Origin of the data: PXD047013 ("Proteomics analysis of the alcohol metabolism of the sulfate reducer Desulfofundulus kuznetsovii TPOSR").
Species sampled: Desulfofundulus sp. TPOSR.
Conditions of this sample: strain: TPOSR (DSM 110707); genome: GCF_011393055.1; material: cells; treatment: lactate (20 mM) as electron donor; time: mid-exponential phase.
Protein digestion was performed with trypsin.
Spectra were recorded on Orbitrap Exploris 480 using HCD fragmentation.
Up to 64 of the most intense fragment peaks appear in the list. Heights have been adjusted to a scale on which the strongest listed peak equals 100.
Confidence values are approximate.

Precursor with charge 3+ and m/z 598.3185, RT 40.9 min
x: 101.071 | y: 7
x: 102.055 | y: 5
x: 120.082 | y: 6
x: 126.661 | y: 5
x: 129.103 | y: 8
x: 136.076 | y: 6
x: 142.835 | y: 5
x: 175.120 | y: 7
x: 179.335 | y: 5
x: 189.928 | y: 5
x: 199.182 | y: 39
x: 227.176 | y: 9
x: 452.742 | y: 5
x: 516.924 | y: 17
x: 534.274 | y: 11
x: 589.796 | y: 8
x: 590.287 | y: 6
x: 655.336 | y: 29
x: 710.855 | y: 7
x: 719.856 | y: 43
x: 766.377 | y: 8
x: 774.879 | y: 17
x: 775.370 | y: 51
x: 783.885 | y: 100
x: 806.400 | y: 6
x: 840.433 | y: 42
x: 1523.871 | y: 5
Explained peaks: imm(Q) (101.071), imm(E) (102.055), imm(Y) (136.076), y1 (175.120), a2 (199.182), b2 (227.176), y7^2 (452.742), y8^2 (534.274), y9-H2O^2 (589.796), y9-NH3^2 (590.287), y10^2 (655.336), y11-H2O^2 (710.855), y11^2 (719.856), y12-H2O^2 (774.879), y12-NH3^2 (775.370), y12^2 (783.885), y13^2 (840.433)
Match: ILQELEYAEEIMRR
Reliability: confident
PTMs: none
Precursor error: +8.2 ppm
Intensity explained: 85%
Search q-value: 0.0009
Source protein: Putative pyruvate, phosphate dikinase regulatory protein (SAMN02745219_00018, A0A1M6A5T5)
Location: 245-258
Order taken from the database: L5-E6, A8-R13